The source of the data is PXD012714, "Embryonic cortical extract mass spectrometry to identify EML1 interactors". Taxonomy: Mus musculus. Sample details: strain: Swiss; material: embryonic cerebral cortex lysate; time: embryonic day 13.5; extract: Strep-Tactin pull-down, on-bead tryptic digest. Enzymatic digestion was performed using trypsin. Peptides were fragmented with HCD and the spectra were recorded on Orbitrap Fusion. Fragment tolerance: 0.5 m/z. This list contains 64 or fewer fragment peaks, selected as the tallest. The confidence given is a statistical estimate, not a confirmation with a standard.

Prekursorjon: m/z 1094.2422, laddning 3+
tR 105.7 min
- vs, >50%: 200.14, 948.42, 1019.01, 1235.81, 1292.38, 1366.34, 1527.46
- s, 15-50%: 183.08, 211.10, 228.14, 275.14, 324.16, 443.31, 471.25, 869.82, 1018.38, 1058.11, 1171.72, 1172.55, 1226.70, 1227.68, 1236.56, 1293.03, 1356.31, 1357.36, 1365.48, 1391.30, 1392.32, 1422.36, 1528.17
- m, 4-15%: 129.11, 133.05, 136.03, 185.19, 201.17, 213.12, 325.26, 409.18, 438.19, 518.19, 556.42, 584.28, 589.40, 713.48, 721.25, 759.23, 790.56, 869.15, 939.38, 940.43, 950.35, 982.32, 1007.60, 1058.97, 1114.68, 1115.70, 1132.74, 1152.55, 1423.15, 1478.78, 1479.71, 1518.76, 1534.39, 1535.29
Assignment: NIPLLFLQNITGFMVGRDYEAEGIAKDGAK
Posterior probability: 99%
PTMs: none | Elemental formula: C148H234N38O44S | Error: +2.6 ppm | Backbone bonds with an ion: 15 of 29 | Protein match: Methylcrotonoyl-CoA carboxylase beta chain, mitochondrial (Mccc2, Q3ULD5)
Fragment matches:
- y1-H2O, 129.11
- immonium Y, 136.03
- a2 or y2-H2O, 200.14
- b2-NH3, 211.10
- b2, 228.14
- y3, 275.14
- b4, 438.19
- y5, 518.19
- y6, 589.40
- y8, 759.23
- y15^2+, 790.56
- b8, 939.38
- y19^2+, 1007.60
- y28^3+, 1019.01
- y20^2+, 1058.11
- y21^2+, 1114.68
- y22^2+, 1171.72
- y23-H2O^2+, 1226.70
- y23^2+, 1235.81
- y24^2+, 1292.38
- y25^2+, 1365.48
- y26^2+, 1422.36
- y27^2+, 1478.78
- y28^2+, 1527.46